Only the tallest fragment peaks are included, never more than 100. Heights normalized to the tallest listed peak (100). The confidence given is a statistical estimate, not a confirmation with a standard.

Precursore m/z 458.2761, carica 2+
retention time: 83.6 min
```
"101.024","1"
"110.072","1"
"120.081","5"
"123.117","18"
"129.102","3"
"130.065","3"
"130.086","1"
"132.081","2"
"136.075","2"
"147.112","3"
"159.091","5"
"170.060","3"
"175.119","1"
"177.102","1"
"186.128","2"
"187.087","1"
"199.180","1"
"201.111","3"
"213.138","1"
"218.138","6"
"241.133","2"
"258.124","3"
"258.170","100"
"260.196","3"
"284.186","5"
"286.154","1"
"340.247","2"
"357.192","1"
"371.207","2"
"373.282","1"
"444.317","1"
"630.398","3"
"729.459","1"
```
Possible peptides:
  WVWALLK (0.90)
Precursor mass error: -0.2 ppm | Matched intensity: 12% | Bond coverage: 6 of 6 | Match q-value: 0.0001 | Protein match: [Pyruvate dehydrogenase (acetyl-transferring)] kinase isozyme 2, mitochondrial (PDK2, Q15119) | Location: 3-9 | Protein's organism: Homo sapiens | Observed mass: 914.538 Da | Residues whose order the peaks leave open: none
Labelled peaks: Imm-W 159.09 | y1-H2O 129.10 | y5 630.40 | y1 147.11 | y2 260.20 | y1-NH3 130.09 | y3 373.28 | y4 444.32 | y6 729.46 | b2 286.15

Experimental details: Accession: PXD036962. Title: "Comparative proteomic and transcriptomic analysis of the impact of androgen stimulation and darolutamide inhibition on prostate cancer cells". Organism of origin: Homo sapiens. Experimental condition: strain: VCaP; material: prostate cancer cell line. Proteins were proteolysed with trypsin. Instrument used: Q Exactive Plus. Fragmentation used: HCD.